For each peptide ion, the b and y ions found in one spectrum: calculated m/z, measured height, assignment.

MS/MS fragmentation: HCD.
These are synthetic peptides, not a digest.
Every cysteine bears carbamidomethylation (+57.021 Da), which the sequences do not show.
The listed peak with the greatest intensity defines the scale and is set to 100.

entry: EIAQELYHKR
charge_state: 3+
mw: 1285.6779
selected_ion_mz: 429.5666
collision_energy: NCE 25
ions:
  175.119: 8  # y1
  220.640: 2  # y3^2
  243.134: 3  # b2
  302.172: 4  # y4^2
  303.214: 2  # y2
  358.714: 7  # y5^2
  423.235: 35  # y6^2
  440.273: 7  # y3
  487.264: 23  # y7^2
  522.783: 100  # y8^2
  579.325: 3  # y9^2
  603.336: 9  # y4
  716.420: 7  # y5
  845.463: 10  # y6

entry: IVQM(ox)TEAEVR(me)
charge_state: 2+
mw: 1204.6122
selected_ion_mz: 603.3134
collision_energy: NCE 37
ions:
  189.135: 100  # y1
  213.160: 45  # b2
  288.203: 96  # y2
  341.218: 30  # b3
  417.246: 28  # y3
  488.283: 85  # y4
  617.325: 45  # y5
  718.373: 94  # y6
  865.408: 22  # y7
  993.467: 13  # y8

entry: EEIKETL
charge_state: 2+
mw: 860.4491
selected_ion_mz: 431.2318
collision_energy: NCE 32
ions:
  132.102: 100  # y1
  233.150: 38  # y2
  259.092: 24  # b2
  362.192: 6  # y3
  490.287: 79  # y4
  500.271: 7  # b4
  603.371: 34  # y5
  629.314: 7  # b5
  730.362: 5  # b6

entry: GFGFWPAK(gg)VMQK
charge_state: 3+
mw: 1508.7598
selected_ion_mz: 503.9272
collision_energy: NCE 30
ions:
  147.113: 12  # y1
  205.097: 30  # b2
  262.119: 11  # b3
  275.171: 5  # y2
  374.213: 3  # y5^2
  406.212: 12  # y3
  409.187: 2  # b4
  409.731: 2  # y6^2
  458.258: 76  # y7^2
  505.280: 16  # y4
  551.297: 29  # y8^2
  595.266: 5  # b5
  653.342: 4  # y10^2
  726.876: 2  # y11^2
  747.418: 16  # y5
  818.455: 10  # y6
  915.508: 100  # y7
  1101.587: 3  # y8

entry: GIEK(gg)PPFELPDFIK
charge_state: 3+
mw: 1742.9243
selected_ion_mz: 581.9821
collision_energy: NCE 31
ions:
  147.113: 17  # y1
  171.113: 33  # b2
  260.197: 5  # y2
  300.155: 6  # b3
  310.176: 23  # y5^2
  320.177: 5  # b5^2
  366.718: 3  # y6^2
  407.265: 15  # y3
  442.237: 3  # b7^2
  522.292: 7  # y4
  542.293: 13  # b4
  553.300: 8  # y9^2
  601.826: 77  # y10^2
  619.345: 100  # y5
  639.346: 8  # b5
  722.895: 13  # y11^2
  732.429: 31  # y6
  736.399: 3  # b6
  742.875: 3  # b12^2
  861.472: 21  # y7
  883.467: 7  # b7
  1008.540: 9  # y8
  1012.510: 21  # b8
  1105.593: 14  # y9
  1202.646: 45  # y10

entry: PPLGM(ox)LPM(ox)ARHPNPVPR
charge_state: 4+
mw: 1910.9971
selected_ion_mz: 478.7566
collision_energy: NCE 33
ions:
  175.119: 7  # y1
  195.113: 1  # b2
  234.650: 9  # y4^2
  272.172: 24  # y2
  308.197: 2  # b3
  340.198: 21  # y6^2
  365.218: 7  # b4
  371.240: 5  # y3
  411.879: 1  # b11^3
  429.896: 6  # y11^3
  468.293: 100  # y4
  482.244: 7  # b13^3
  486.778: 1  # y8^2
  512.254: 12  # b5
  522.297: 5  # y9^2
  535.610: 4  # y14^3
  548.786: 12  # b10^2
  573.305: 5  # y15^3
  582.336: 13  # y5
  595.814: 5  # y10^2
  605.655: 8  # y16^3
  617.315: 19  # b11^2
  625.338: 7  # b6
  644.341: 20  # y11^2
  679.389: 4  # y6
  700.883: 2  # y12^2
  722.863: 4  # b13^2
  802.911: 6  # y14^2
  816.448: 1  # y7
  859.453: 3  # y15^2

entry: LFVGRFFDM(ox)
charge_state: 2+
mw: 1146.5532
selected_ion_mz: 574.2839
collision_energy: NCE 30
ions:
  166.053: 12  # y1
  261.160: 52  # b2
  281.080: 12  # y2
  360.228: 2  # b3
  428.149: 3  # y3
  444.208: 6  # y7^2
  517.742: 3  # y8^2
  573.351: 4  # b5
  575.217: 1  # y4
  720.419: 2  # b6
  731.318: 2  # y5
  788.340: 49  # y6
  867.488: 8  # b7
  887.408: 100  # y7
  982.515: 9  # b8
  1034.476: 18  # y8